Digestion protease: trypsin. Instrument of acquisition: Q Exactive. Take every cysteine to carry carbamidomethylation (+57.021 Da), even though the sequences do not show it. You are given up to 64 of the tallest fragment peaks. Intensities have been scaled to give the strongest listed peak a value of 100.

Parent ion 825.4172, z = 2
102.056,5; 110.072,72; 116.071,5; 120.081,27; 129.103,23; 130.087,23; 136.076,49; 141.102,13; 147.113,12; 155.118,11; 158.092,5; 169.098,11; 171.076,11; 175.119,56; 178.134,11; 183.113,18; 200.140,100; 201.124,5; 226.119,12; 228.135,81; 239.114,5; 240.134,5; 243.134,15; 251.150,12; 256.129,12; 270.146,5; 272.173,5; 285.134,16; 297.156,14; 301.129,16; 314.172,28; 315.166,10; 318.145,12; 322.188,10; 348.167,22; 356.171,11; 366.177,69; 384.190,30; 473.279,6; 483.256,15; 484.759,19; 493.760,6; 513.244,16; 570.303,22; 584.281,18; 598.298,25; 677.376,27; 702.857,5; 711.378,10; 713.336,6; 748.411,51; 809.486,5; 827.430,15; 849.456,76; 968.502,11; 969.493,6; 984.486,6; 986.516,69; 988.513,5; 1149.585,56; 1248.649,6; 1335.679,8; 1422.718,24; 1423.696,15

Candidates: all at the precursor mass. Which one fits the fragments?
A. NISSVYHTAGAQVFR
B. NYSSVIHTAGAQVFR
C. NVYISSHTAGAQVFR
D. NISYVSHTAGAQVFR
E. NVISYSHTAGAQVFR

The peptide is NISSVYHTAGAQVFR (A). Number of matched b and y ions: 13 for A, 7 for B, 7 for C, 11 for D and 7 for E.

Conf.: fairly high
Ions assigned: 110.072 Imm-H; 120.081 Imm-F; 136.076 Imm-Y; 158.092 y1-NH3; 175.119 y1; 183.113 IS-H2O internal; 200.140 a2; 201.124 IS internal; 228.135 b2; 239.114 HT internal; 297.156 b3-H2O; 301.129 YH internal; 315.166 b3; 322.188 y2; 384.190 b4-H2O; 483.256 b5-H2O; 484.759 y9-H2O^2+; 493.760 y9^2+; 677.376 y6; 702.857 y13-H2O^2+; 748.411 y7; 849.456 y8; 968.502 y9-H2O; 969.493 y9-NH3; 986.516 y9; 1149.585 y10; 1248.649 y11; 1335.679 y12; 1422.718 y13